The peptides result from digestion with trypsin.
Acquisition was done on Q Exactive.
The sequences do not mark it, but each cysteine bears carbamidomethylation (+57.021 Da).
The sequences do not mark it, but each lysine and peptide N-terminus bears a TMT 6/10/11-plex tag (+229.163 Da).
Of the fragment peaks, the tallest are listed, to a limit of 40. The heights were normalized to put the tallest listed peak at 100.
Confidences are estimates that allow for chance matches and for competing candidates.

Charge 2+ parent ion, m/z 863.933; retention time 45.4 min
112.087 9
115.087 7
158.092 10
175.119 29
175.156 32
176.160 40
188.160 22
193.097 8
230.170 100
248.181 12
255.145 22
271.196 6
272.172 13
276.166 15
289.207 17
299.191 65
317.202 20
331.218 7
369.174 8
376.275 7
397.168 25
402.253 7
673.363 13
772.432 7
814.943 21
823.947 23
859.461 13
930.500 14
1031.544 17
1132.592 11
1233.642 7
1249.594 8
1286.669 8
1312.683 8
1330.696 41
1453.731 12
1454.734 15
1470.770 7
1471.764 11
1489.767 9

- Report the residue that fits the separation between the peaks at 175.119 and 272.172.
  The separation is 97.053, consistent with proline (P) at residue mass 97.053.

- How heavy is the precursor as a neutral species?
  Neutral mass: 1725.851 Da; formula: (m/z − 1.00728) × 2.

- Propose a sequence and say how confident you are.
  S[Phospho]PTTTASVSATAAPR - 0.99

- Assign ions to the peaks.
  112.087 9 imm. R-NH3
115.087 7 n/a
158.092 10 y1-NH3
175.119 29 y1
175.156 32 n/a
176.160 40 n/a
188.160 22 n/a
193.097 8 n/a
230.170 100 tag ion
248.181 12 n/a
255.145 22 y2-NH3
271.196 6 n/a
272.172 13 y2
276.166 15 n/a
289.207 17 n/a
299.191 65 n/a
317.202 20 n/a
331.218 7 n/a
369.174 8 a1
376.275 7 n/a
397.168 25 b1
402.253 7 n/a
673.363 13 y7
772.432 7 y8
814.943 21 p-H3PO4^2
823.947 23 n/a
859.461 13 y9
930.500 14 y10
1031.544 17 y11
1132.592 11 y12
1233.642 7 y13
1249.594 8 n/a
1286.669 8 b12-H3PO4
1312.683 8 y14-H2O
1330.696 41 y14
1453.731 12 n/a
1454.734 15 n/a
1470.770 7 n/a
1471.764 11 n/a
1489.767 9 n/a

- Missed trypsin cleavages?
  Zero.

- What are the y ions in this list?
  y1, y2, y7, y8, y9, y10, y11, y12, y13 and y14.

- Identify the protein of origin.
  ETS-related transcription factor Elf-2 (ELF2, Q15723), residues 372 to 386.

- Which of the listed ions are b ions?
  b1.